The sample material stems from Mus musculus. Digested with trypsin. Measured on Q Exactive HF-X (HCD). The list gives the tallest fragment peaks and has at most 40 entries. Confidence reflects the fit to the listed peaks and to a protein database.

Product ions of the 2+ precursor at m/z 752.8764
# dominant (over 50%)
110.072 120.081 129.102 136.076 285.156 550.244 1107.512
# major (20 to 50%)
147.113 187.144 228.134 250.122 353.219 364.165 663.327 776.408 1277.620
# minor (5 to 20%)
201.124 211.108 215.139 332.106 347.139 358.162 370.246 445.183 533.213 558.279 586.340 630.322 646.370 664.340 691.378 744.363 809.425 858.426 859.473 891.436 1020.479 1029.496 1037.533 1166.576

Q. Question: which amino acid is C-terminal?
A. K, that is, lysine.

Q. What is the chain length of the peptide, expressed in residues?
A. Peptide length = 13 residues.

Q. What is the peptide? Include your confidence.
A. INGLSEDLIWNCK (confident, 99%)

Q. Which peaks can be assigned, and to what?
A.
- 129.102: y1-H2O
- 147.113: y1
- 201.124: int. LS
- 211.108: b2-NH3
- 228.134: b2
- 250.122: y2
- 285.156: b3
- 332.106: int. SED
- 347.139: y3-NH3
- 358.162: int. EDL
- 364.165: y3
- 533.213: y4-NH3
- 550.244: y4
- 663.327: y5
- 744.363: prec-NH3^2
- 776.408: y6
- 891.436: y7
- 1020.479: y8
- 1107.512: y9
- 1277.620: y11

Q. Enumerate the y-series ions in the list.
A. y1, y2, y3, y4, y5, y6, y7, y8, y9 and y11.

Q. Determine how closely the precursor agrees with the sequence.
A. Compared with the calculated m/z (752.8769), the error amounts to -0.6 ppm.

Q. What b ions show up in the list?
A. b2 and b3.